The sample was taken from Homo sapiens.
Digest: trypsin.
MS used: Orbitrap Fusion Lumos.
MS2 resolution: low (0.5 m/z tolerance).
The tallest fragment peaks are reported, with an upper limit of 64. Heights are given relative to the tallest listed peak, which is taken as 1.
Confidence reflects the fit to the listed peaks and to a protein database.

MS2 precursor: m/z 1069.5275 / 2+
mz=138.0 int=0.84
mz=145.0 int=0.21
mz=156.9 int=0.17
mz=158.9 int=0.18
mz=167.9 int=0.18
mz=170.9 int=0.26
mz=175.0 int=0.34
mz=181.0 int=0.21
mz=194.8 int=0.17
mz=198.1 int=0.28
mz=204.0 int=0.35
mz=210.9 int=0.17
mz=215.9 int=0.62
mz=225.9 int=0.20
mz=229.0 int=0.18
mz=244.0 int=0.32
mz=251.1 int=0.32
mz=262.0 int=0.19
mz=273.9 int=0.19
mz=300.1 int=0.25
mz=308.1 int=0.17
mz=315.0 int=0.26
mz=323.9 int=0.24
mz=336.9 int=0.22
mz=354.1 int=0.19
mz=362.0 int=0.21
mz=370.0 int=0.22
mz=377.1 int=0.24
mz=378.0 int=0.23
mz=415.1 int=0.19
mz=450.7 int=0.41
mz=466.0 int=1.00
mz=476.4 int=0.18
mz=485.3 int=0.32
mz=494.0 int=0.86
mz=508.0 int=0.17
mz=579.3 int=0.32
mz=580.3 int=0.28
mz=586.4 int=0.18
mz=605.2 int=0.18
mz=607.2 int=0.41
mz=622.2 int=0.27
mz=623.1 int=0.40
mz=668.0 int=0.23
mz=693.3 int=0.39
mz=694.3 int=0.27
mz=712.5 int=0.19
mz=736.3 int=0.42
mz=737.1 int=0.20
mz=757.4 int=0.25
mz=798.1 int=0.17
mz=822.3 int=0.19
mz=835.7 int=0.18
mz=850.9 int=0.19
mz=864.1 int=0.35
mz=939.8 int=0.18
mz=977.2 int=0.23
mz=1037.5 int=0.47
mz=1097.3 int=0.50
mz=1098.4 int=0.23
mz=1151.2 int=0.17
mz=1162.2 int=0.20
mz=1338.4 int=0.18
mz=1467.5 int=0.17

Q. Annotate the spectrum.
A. y1-H2O+ = 156.9 | b2+ = 170.9 | y1+ = 175.0 | y2-NH3+ = 229.0 | b5+ = 494.0 | y9++ = 508.0 | a6+ = 579.3 | b6+ = 607.2 | b7+ = 736.3 | b7+ isotope = 737.1 | y7+ = 757.4 | b8+ = 864.1 | b9+ = 977.2

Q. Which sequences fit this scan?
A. GLDAHLEQIFQEAHGM(ox)VAR - very high